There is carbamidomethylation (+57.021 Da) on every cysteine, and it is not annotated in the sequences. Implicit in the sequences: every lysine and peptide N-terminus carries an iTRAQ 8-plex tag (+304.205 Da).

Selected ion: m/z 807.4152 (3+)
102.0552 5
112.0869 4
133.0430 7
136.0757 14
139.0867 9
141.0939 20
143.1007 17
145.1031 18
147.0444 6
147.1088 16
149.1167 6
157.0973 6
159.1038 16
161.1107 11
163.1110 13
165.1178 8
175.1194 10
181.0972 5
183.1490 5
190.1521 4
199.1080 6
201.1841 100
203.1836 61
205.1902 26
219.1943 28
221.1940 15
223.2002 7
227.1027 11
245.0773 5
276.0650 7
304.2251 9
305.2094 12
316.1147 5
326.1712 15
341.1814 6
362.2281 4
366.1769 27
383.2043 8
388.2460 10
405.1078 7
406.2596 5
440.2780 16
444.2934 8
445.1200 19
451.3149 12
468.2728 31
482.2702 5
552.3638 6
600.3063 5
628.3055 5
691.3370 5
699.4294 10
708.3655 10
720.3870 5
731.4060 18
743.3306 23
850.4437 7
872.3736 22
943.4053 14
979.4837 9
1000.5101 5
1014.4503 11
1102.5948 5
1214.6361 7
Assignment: YCDEAAPERPLDFTK
Est. probability: 99%
Not ruled out: -
Modifications: only the fixed ones
Intensity explained: 30%
Bonds covered: 9 of 14
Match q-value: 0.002
Protein match: Nucleolar complex protein 3 homolog (Noc3l, D4AB23)
Protein positions: 778-792
Observed mass: 2419.224 Da
Annotation: 451.3149 y1, 552.3638 y2, 699.4294 y3, 468.2728 b1, 628.3055 b2, 743.3306 b3, 872.3736 b4, 943.4053 b5, 1014.4503 b6, 440.2780 a1, 600.3063 a2, 316.1147 DEA internal, 326.1712 PLD internal, 383.2043 PER internal, 405.1078 CDE internal, 482.2702 RPLD internal, 708.3655 PERPLD internal, 102.0552 E immonium, 112.0869 R-NH3 immonium, 133.0430 C(cam) immonium, 136.0757 Y immonium, 305.2094 cleaved tag

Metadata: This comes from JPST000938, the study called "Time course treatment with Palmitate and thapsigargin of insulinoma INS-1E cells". In terms of species, the sample is from Rattus rattus. Sample details: material: INS-1E insulinoma cells; strain: INS-1E. Peptides were produced with trypsin as the protease. These are HCD spectra acquired on LTQ Orbitrap Velos.